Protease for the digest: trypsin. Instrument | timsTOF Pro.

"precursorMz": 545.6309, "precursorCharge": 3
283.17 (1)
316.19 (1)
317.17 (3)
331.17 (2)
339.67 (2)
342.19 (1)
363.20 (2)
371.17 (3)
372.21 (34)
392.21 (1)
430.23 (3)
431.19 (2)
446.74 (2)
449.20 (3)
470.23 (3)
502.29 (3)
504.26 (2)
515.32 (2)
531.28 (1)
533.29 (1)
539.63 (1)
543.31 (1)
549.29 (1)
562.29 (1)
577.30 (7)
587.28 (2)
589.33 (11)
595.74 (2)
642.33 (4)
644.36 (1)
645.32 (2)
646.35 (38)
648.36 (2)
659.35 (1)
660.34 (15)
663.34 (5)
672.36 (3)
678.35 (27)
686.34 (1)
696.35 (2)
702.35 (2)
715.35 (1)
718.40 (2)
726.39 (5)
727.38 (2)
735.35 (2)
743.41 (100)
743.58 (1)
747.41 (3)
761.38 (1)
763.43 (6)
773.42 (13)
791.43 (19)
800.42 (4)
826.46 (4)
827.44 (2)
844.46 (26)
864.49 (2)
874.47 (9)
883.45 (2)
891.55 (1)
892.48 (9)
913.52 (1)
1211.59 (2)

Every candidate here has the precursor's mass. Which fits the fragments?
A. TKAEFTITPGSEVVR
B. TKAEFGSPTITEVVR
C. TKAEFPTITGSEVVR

Answer: A
b and y ions with a match: 13 for A, 3 for B and 6 for C.

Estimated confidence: 0.99
Peak assignments: 283.17 b3-H2O; 331.17 b6-NH3²⁺; 339.67 b6²⁺; 363.20 y7-H2O²⁺; 372.21 y7²⁺; 430.23 b4; 446.74 b8²⁺; 449.20 int(AEFT); 470.23 int(PGSEV); 502.29 y4; 539.63 precursor-H2O³⁺; 577.30 b5; 589.33 y5; 646.35 y6; 659.35 y12-NH3²⁺; 660.34 b6-H2O; 672.36 b13-H2O²⁺; 678.35 b6; 726.39 y7-NH3; 743.41 y7; 773.42 b7-H2O; 791.43 b7; 844.46 y8; 864.49 a8; 874.47 b8-H2O; 892.48 b8